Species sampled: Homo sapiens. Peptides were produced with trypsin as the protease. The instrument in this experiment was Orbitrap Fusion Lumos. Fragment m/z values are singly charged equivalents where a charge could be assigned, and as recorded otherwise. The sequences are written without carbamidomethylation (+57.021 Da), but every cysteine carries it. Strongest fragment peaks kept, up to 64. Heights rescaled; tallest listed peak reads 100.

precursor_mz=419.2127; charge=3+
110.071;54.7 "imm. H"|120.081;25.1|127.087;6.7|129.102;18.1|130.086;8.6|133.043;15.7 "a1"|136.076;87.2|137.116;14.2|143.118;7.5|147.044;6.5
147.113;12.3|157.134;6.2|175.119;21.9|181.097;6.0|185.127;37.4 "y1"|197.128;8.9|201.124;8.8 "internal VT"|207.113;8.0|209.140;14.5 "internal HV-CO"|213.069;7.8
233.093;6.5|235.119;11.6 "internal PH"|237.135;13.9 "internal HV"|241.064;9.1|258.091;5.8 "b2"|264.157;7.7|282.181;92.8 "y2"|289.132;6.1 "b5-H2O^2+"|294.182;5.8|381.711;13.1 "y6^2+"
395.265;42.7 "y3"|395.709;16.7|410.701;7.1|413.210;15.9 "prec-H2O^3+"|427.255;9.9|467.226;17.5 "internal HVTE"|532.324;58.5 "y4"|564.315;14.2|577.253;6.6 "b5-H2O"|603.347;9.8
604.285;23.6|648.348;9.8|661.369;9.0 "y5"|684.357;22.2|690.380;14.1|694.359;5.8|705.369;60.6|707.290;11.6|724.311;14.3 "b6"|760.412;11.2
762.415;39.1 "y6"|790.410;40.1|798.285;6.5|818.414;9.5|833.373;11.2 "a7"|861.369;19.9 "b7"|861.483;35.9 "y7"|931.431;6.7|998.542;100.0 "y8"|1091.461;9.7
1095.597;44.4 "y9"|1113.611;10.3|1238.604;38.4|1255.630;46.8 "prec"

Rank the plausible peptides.
- CPHVTEHIPR[+10.0083], very strong

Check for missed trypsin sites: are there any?
Missed cleavages: none.